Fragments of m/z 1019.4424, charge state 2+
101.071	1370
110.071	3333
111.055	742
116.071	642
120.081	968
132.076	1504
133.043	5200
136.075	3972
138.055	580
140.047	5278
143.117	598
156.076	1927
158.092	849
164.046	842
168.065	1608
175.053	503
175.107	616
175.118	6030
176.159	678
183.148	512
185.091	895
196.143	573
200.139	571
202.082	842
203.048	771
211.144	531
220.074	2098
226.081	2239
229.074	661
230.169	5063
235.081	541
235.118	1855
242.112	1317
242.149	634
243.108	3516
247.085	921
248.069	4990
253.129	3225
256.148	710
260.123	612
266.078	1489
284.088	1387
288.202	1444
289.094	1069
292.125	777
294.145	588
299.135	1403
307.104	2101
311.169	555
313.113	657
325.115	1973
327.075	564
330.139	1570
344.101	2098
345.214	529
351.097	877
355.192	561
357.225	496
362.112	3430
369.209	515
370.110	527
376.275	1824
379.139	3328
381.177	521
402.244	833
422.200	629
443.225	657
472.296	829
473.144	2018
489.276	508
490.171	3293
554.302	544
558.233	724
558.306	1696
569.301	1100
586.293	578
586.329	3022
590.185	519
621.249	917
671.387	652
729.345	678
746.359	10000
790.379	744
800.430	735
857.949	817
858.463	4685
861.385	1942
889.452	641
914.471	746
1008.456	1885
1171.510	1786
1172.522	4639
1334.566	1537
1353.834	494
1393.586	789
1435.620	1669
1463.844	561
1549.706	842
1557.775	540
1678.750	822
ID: C[Carbamidomethyl]SNQLTYYFDC[Carbamidomethyl]PSNLR, 99%
Modifications: carbamidomethylation on C1 and carbamidomethylation on C11 | Mass error: -0.9 ppm | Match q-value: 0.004 | From protein: Chitin-binding type-2 domain-containing protein (NEMVEDRAFT_v1g180912, A7RQV4) | Location: 474-489 | Order not shown by the fragments: C1-S2, T6-Y7
Identified fragments: {"746.359": "y6", "175.118": "y1", "133.043": "a1", "248.069": "b2", "136.075": "immonium Y", "362.112": "b3", "490.171": "b4", "586.329": "y5", "220.074": "a2", "344.101": "b3-H2O", "473.144": "b4-NH3", "861.385": "y7", "1008.456": "y8", "1171.510": "y9", "1435.620": "y11", "330.139": "int. SNQ", "288.202": "y2", "299.135": "int. PSN", "101.071": "immonium Q", "569.301": "y5-NH3", "120.081": "immonium F", "158.092": "y1-NH3", "402.244": "y3", "443.225": "int. SNQL", "489.276": "y4"}

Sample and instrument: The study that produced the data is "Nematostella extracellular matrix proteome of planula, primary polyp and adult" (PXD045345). The sample material stems from Nematostella vectensis. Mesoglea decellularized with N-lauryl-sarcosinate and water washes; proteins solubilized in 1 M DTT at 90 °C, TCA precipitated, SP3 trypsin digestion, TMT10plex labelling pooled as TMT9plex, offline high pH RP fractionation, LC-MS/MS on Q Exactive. Sample conditions: material: decellularized mesoglea (extracellular matrix). The enzyme used for digestion was trypsin. The measurements were made on Q Exactive.